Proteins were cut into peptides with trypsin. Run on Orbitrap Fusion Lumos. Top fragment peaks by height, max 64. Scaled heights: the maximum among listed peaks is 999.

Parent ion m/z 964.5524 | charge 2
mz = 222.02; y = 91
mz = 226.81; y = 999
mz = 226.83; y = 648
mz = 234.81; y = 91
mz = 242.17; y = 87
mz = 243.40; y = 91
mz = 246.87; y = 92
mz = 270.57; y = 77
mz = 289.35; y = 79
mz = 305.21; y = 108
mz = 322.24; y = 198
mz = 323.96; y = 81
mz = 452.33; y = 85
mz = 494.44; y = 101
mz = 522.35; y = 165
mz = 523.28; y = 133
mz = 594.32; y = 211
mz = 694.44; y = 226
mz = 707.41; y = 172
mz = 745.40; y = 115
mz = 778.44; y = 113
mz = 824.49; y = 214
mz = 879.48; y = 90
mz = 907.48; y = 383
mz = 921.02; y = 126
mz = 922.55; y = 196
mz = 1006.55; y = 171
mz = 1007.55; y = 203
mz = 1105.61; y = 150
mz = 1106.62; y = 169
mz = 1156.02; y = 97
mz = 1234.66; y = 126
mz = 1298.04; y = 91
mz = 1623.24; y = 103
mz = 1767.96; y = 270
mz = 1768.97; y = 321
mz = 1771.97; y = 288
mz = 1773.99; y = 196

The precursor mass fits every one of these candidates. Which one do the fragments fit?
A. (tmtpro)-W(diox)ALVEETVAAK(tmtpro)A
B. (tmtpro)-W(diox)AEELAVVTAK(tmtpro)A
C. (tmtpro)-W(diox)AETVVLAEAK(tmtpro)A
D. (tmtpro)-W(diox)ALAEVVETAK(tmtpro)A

The answer is D, (tmtpro)-W(diox)ALAEVVETAK(tmtpro)A. Looking at matched b and y ions, we get 4 for A, 5 for B, 3 for C and 11 for D.

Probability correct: 0.90
Labelled peaks:
y2 +K(tmtpro)A 522.35
y4 +TA 694.44
y6 +VE 922.55
b1 +(tmtpro)-W(diox) 523.28
b2 +A 594.32
b3 +L 707.41
b4 +A 778.44
b5 +E 907.48
b6 +V 1006.55
b7 +V 1105.61
b8 +E 1234.66
a5 879.48
whole tag 305.21
b6 M+1 1007.55
b7 M+1 1106.62